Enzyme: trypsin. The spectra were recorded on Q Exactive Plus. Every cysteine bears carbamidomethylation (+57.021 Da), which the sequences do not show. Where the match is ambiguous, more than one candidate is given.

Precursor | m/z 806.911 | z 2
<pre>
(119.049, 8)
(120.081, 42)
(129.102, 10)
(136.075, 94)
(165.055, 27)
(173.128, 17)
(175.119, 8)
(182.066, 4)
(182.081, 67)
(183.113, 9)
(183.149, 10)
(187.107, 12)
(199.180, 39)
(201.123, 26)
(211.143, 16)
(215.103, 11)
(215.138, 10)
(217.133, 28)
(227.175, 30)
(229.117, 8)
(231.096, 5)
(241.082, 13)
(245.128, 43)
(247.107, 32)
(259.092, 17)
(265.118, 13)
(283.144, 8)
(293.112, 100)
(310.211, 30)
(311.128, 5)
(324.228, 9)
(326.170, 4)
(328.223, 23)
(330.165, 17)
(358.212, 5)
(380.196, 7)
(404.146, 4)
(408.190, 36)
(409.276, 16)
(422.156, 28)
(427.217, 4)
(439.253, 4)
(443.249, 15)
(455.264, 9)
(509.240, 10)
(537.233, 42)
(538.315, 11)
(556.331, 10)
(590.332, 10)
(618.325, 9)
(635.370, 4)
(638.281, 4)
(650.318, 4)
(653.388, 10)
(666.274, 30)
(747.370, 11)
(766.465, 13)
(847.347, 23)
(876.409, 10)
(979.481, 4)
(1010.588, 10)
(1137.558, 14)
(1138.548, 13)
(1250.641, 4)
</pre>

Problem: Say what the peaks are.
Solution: 293.112: y2-H2O | 136.075: immonium Y | 182.081: y1 | 245.128: internal PF | 537.233: internal PFYE | 120.081: immonium F | 199.180: a2 | 408.190: internal PFY | 310.211: b3-H2O | 666.274: internal PFYEE | 227.175: b2 | 217.133: internal PF-CO | 422.156: y3-H2O | 201.123: internal TV | 328.223: b3 | 847.347: y6 | 330.165: internal TVE | 173.128: internal TV-CO | 259.092: internal EE | 211.143: internal PL | 409.276: b4-H2O | 443.249: internal ITVE | 241.082: internal EE-H2O | 766.465: b7 | 747.370: internal PLPFYE | 538.315: b5-H2O | 556.331: b5 | 215.138: internal IT | 1010.588: b9 | 653.388: b6 | 183.149: internal PL-CO | 618.325: internal PLPFY | 455.264: internal PLPF | 183.113: internal TV-H2O | 229.117: internal VE | 358.212: internal LPF | 231.096: internal EE-CO | 311.128: y2 | 635.370: b6-H2O | 439.253: internal VEPL | 326.170: internal VEP | 427.217: internal TVEP

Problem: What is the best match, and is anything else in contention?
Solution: LITVEPLPFYEEY, probability 99%

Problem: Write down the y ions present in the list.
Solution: y1, y2 and y6.

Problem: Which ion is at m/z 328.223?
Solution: The peak at m/z 328.223 belongs to b3, i.e. the first 3 residues (LIT), charge 1+.

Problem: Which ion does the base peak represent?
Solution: The peak at m/z 293.112 is the ion y2-H2O, which here means the last 2 residues (EY), charge 1+ after loss of water.

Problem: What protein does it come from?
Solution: 60S ribosomal protein L21, putative (PBANKA_1018600, A0A509AMY2), residues 149 to 161.